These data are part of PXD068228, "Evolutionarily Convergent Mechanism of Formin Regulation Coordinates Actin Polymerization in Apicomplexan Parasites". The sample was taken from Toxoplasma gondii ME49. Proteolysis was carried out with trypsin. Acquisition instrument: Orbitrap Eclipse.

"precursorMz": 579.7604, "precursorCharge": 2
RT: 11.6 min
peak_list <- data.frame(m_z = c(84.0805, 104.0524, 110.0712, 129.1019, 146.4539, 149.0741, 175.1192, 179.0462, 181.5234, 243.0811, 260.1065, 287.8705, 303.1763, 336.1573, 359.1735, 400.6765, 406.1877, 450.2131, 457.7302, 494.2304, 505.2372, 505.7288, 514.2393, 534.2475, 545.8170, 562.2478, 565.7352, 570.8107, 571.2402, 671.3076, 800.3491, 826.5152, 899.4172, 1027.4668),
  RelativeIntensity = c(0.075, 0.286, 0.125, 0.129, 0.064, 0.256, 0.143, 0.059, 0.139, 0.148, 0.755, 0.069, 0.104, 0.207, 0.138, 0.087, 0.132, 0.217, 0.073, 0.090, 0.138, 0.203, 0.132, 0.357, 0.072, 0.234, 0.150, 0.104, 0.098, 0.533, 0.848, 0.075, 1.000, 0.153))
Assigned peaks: 175.1192 is y1, 406.1877 is y3, 534.2475 is y4, 671.3076 is y5, 336.1573 is y5²⁺, 800.3491 is y6, 400.6765 is y6²⁺, 899.4172 is y7, 450.2131 is y7²⁺, 1027.4668 is y8, 514.2393 is y8²⁺, 260.1065 is b2, 359.1735 is b3, 505.2372 is y8-H2O²⁺, 505.7288 is y8-NH3²⁺, 243.0811 is b2-NH3, 104.0524 is imm. M, 110.0712 is imm. H
Sequence: MQVEHQC[+57.0215]AR
Est. probability: 99%
Modified residues: carbamidomethylation on C7
Molecular formula: C45H75N17O15S2
Error: -0.6 ppm
Intensity explained: 76%
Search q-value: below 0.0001
Protein match: T-complex protein 1 subunit epsilon (TGME49_202370, S8F368)
Precursor neutral mass: 1157.506 Da